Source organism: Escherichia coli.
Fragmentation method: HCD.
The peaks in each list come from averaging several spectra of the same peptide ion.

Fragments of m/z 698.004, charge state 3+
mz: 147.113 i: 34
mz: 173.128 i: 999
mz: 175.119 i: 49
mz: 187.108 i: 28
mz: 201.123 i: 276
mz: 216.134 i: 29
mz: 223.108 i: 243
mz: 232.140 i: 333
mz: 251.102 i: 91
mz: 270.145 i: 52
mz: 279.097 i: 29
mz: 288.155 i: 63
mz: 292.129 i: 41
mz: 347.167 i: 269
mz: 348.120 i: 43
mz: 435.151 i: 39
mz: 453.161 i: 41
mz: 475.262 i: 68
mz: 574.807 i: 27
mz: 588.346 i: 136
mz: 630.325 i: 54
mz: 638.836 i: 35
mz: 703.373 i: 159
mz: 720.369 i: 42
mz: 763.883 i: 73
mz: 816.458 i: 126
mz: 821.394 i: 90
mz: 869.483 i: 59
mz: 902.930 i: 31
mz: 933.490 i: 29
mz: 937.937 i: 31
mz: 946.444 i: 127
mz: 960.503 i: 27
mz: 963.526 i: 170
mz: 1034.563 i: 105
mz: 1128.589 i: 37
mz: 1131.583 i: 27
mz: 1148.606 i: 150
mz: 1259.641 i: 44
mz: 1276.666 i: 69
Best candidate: TVSYDSYQNAFIDLKN(+0.98)GR
Posterior probability: 0.99
Theoretical neutral mass: 2090.9909 Da; Protein match: ABC transporter arginine-binding protein 1 (artJ, P30860); Position in protein: 150-167; Organism: Escherichia coli; Residues whose order the peaks leave open: T1-V2
Annotated peaks: 173.128 = a2, 175.119 = y1, 187.108 = internal-VS, 201.123 = b2, 223.108 = internal-SY-CO, 232.140 = y2, 251.102 = internal-SY, 270.145 = b3-H2O, 279.097 = internal-YD, 288.155 = b3, 292.129 = internal-YQ, 347.167 = y3, 453.161 = internal-SYDS, 475.262 = y4, 574.807 = y10 2+, 588.346 = y5, 630.325 = y11-NH3 2+, 638.836 = y11 2+, 703.373 = y6, 720.369 = y12 2+, 763.883 = y13 2+, 816.458 = y7, 821.394 = y14 2+, 902.930 = y15 2+, 937.937 = y16-NH3 2+, 946.444 = y16 2+, 963.526 = y8, 1034.563 = y9, 1131.583 = y10-NH3, 1148.606 = y10, 1259.641 = y11-NH3, 1276.666 = y11